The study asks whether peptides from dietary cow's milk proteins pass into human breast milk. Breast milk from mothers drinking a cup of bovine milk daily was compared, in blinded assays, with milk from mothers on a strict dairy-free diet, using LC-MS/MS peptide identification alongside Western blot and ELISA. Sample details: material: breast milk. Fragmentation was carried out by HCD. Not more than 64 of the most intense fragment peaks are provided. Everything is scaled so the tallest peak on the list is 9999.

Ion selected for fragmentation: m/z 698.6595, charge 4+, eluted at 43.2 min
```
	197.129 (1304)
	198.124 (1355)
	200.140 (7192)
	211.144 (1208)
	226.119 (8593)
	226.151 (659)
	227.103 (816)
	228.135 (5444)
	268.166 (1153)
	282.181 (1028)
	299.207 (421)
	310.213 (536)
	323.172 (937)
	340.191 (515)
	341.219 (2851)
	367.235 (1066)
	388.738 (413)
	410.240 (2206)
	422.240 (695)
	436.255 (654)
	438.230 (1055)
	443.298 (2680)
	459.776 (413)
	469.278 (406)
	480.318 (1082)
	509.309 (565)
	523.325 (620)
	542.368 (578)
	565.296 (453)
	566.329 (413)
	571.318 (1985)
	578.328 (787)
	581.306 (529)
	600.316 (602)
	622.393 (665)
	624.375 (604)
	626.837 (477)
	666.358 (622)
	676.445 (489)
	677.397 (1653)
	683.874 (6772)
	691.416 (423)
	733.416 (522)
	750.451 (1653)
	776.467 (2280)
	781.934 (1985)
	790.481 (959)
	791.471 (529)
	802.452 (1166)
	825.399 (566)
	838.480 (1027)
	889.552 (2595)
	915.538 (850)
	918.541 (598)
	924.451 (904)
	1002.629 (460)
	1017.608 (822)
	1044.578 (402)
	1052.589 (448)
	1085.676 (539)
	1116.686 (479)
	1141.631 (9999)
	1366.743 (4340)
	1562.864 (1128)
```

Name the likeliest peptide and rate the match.
NILPLAQPAVVLPVPQPEIMEVPKAK (99%)

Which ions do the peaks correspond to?
y4: 443.298
y5: 542.368
y7: 802.452
y8: 915.538
y9: 1044.578
y10: 1141.631
y10^2: 571.318
y12: 1366.743
y12^2: 683.874
y13^2: 733.416
y14: 1562.864
y14^2: 781.934
y15^2: 838.480
b2: 228.135
b3: 341.219
b6: 622.393
b7: 750.451
b9: 918.541
b10: 1017.608
b11: 1116.686
y11-17^2: 626.837
a2: 200.140
internal PV: 197.129
internal QP-28: 198.124
internal LP: 211.144
internal QP: 226.119
internal PE: 227.103
internal PAV: 268.166
internal PLA: 282.181
internal VLP: 310.213
internal PQP: 323.172
internal PAVV: 367.235
internal PLAQ: 410.240
internal PVPQ: 422.240
internal PAVVL: 480.318
internal PQPEI: 565.296
internal PLAQPA: 578.328

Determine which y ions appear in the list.
y4, y5, y7, y8, y9, y10, y12, y13, y14 and y15.

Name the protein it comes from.
Beta-casein (CSN2, P05814), residues 80 to 105.

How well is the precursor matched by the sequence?
The expected m/z is 698.6593, making the error +0.3 ppm.

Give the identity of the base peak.
The m/z 1141.631 peak is y10, meaning the last 10 residues (PEIMEVPKAK), charge 1+.